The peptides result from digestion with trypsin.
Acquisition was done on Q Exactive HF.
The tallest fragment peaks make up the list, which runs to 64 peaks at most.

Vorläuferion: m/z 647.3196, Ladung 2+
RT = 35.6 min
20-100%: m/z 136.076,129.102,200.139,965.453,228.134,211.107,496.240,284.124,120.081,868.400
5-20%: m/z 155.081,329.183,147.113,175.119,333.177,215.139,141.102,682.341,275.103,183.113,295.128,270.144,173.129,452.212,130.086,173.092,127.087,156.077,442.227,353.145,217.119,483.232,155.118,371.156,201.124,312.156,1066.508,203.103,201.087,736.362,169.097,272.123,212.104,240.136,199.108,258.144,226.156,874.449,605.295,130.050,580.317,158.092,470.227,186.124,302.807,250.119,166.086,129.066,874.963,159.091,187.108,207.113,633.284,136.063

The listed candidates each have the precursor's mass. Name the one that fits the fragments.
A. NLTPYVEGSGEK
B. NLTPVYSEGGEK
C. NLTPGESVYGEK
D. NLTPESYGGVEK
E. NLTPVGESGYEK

Answer: C
Number of matched b and y ions: 8 for A, 8 for B, 10 for C, 7 for D and 8 for E.

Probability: 0.99
Assigned peaks: 127.09 (internal-PG-CO) | 129.10 (y1-H2O) | 130.09 (y1-NH3) | 136.08 (immonium Y) | 147.11 (y1) | 155.08 (internal-PG) | 169.10 (internal-SV-H2O) | 187.11 (internal-SV) | 199.11 (internal-TP) | 200.14 (a2) | 211.11 (b2-NH3) | 215.14 (internal-LT) | 228.13 (b2) | 258.14 (y2-H2O) | 284.12 (internal-PGE) | 312.16 (b3-NH3) | 329.18 (b3) | 333.18 (y3) | 371.16 (internal-PGES) | 470.23 (internal-PGESV) | 483.23 (y9(2+)) | 496.24 (y4) | 633.28 (internal-PGESVY) | 682.34 (y6) | 868.40 (y8) | 965.45 (y9) | 1066.51 (y10)